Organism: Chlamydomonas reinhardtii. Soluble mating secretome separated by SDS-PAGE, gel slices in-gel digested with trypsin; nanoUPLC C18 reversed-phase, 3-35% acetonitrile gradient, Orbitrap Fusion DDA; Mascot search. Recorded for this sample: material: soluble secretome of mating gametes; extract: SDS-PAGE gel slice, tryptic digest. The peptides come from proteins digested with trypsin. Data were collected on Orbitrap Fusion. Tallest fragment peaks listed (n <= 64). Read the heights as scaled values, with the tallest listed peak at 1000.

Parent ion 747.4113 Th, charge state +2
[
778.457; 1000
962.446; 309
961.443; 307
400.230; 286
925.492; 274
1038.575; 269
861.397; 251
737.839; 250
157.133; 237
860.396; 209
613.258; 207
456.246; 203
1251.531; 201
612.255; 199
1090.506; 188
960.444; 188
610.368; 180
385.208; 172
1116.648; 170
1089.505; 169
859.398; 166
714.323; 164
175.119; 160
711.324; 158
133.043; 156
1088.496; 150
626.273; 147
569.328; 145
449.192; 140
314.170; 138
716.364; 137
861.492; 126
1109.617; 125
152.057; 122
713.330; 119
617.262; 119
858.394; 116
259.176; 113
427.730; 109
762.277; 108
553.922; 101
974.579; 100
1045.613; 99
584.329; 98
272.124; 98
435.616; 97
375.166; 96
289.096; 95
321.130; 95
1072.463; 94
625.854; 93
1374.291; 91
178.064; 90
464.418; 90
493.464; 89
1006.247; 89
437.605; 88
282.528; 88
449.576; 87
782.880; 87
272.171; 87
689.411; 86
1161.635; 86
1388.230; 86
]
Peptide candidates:
  ALEAAIM(ox)PAPLPQR - 99%
Calculated monoisotopic mass: 1492.8072 Da; Precursor error: +0.6 ppm; Cleavages seen: 8 of 13; Protein: ARID domain-containing protein (CHLRE_12g508050v5, A0A2K3D2T6); Measured neutral mass: 1492.808 Da; Stretches of unproven order: A1-E3, P8-A9, P10-L11, P12-Q13
Peaks accounted for: 175.12 -> y1 +R | 400.23 -> y3 +PQ | 610.37 -> y5 +PL | 778.46 -> y7 +PA | 925.49 -> y8 +M(ox) | 1038.58 -> y9 +I | 1109.62 -> y10 +A | 314.17 -> b3 +ALE | 385.21 -> b4 +A | 456.25 -> b5 +A | 569.33 -> b6 +I | 716.36 -> b7 +M(ox) | 861.49 -> y8-CH4SO | 974.58 -> y9-CH4SO | 1045.61 -> y10-CH4SO | 1116.65 -> y11-CH4SO | 157.13 -> a2 | 272.12 -> EAA internal